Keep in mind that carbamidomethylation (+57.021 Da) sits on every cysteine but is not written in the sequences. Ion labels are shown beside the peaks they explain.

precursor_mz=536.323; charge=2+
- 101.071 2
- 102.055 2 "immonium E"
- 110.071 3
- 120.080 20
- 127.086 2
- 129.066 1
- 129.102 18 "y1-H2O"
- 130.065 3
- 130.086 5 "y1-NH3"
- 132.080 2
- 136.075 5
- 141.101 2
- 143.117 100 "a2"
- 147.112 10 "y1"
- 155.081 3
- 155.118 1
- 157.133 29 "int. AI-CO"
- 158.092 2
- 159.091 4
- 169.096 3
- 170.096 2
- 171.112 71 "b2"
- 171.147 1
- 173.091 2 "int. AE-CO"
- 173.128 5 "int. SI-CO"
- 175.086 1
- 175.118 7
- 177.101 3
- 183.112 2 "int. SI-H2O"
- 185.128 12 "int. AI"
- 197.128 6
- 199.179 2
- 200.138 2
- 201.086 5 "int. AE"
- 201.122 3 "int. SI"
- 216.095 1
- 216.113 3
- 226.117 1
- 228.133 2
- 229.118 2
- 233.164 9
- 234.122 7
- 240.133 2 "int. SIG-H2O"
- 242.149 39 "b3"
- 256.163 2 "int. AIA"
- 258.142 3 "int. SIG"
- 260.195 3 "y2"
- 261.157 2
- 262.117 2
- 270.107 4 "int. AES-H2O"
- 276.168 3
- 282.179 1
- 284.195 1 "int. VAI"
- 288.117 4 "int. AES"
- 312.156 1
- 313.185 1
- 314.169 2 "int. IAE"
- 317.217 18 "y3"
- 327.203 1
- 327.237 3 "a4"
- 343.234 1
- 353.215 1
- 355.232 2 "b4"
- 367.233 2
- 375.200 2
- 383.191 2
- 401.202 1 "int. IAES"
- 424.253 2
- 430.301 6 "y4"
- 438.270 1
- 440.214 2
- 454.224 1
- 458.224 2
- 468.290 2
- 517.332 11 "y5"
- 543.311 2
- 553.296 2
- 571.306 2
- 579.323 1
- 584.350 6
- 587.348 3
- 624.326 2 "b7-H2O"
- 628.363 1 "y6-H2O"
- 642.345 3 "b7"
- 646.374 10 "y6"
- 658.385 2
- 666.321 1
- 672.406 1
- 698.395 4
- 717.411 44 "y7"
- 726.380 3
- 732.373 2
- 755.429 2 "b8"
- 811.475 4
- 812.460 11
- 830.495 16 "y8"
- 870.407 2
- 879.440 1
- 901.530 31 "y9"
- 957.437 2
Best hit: AVAIAESIGIK, 0.99
Mods: none | Calculated mass: 1070.6336 Da | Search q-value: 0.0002 | Neutral mass: 1070.631 Da

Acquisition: Protease used: trypsin. The measurements used Q Exactive HF as the mass spectrometer and HCD for fragmentation.